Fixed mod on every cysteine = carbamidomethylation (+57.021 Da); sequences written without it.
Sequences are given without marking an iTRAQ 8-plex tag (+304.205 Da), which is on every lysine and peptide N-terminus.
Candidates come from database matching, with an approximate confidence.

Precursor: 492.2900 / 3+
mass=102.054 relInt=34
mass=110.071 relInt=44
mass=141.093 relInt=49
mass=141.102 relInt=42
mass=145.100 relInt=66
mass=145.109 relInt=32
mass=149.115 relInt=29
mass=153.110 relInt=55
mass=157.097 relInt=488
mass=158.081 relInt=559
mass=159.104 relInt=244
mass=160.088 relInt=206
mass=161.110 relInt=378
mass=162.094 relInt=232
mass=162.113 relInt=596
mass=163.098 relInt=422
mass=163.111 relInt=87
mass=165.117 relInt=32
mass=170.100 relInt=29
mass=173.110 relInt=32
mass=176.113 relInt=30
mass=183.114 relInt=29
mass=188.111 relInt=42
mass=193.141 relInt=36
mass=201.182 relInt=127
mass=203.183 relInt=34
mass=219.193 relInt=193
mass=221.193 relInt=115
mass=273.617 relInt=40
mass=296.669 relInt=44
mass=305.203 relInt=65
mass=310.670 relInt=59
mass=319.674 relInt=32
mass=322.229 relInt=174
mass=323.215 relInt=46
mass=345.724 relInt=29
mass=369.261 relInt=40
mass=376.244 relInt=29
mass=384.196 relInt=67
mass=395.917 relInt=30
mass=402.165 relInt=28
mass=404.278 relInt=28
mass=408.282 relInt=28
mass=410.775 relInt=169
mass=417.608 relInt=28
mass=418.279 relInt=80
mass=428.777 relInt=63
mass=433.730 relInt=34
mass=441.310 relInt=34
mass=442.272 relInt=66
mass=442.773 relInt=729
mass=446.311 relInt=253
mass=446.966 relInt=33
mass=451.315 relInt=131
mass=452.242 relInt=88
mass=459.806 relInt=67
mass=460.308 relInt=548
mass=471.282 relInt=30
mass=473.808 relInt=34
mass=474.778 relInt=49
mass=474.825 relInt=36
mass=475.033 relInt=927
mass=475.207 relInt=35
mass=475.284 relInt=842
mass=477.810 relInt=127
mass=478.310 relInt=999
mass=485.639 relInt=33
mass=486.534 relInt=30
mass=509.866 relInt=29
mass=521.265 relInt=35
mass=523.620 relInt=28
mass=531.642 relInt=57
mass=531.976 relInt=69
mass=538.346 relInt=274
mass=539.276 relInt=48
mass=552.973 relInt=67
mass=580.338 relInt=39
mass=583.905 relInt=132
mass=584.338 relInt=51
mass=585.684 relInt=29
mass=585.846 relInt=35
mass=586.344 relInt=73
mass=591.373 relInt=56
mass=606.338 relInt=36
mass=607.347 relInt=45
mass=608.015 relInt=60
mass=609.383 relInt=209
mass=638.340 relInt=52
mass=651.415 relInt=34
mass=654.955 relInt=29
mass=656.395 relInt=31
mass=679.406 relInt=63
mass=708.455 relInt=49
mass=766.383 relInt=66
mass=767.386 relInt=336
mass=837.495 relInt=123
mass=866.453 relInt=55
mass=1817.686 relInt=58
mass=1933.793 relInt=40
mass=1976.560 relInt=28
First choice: unassigned
Measured neutral mass: 1473.848 Da

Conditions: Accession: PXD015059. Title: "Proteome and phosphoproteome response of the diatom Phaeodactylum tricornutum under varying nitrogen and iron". Sample species: Phaeodactylum tricornutum. Instrument: LTQ Orbitrap Velos.